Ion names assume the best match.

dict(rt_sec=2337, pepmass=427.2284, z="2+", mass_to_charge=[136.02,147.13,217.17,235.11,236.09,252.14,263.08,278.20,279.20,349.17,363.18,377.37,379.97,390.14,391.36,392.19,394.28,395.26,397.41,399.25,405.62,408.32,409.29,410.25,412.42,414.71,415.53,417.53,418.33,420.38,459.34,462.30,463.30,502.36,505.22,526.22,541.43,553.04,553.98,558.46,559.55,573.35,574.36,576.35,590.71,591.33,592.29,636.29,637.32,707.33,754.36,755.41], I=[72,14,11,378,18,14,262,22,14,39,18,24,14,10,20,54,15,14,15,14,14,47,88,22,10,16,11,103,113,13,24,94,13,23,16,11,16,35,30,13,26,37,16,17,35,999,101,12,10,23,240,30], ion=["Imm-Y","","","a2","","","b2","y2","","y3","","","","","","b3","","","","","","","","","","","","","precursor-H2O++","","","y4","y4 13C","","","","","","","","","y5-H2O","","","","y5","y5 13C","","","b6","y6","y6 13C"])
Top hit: VYEIAMK [almost certain]
Modified residues: none
Formula: C39H64N8O11S
Intensity explained: 75%
Bonds covered: 6 of 6
Protein match: Protein translocase subunit SecA 1 (secA1, Q18CN0)
Species: Clostridioides difficile
Precursor neutral mass: 852.442 Da
Residues the ladder does not order: none

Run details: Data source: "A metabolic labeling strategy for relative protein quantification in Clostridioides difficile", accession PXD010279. The sample comes from Clostridioides difficile 630. Experimental condition: strain: 630Δerm; material: cells; extract: cytosolic protein fraction; medium: brain heart infusion (BHI) complex medium; time: late exponential phase; internal standard: 15N-labelled cells grown on 15N-CDCM. Digest: trypsin. Fragmentation was carried out by CID, with LTQ Orbitrap Velos as the instrument. MS2 resolution: low (0.5 m/z tolerance).